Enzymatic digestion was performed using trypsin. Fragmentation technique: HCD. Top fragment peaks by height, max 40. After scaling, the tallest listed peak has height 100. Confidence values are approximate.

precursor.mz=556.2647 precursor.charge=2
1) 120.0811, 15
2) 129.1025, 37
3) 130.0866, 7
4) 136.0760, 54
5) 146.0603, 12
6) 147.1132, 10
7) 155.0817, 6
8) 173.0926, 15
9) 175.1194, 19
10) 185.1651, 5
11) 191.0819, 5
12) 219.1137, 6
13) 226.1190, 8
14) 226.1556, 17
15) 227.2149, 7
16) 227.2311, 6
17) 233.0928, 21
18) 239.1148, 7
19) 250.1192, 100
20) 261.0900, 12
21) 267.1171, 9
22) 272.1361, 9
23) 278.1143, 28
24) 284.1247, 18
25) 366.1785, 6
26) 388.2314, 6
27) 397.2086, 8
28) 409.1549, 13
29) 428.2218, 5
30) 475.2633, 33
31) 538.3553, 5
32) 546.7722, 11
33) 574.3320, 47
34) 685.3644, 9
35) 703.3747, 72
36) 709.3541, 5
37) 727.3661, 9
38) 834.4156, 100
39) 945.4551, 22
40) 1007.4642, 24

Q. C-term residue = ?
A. R, arginine.

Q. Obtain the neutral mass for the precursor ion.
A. 1110.515 Da [(m/z − 1.00728) × 2].

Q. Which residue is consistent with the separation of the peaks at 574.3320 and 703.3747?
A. The gap is 129.0427, which matches glutamate (E), residue mass 129.0426.

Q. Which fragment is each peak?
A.
136.0760  imm(Y)
175.1194  y1
250.1192  a2
261.0900  b2-NH3
272.1361  y2-NH3
278.1143  b2
388.2314  y3
409.1549  b3
475.2633  y4
574.3320  y5
685.3644  y6-H2O
703.3747  y6
834.4156  y7

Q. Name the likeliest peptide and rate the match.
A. NYMEVSVNR
Reliability: 0.99

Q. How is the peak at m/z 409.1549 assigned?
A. The peak at m/z 409.1549 belongs to b3, i.e. the first 3 residues (NYM), charge 1+.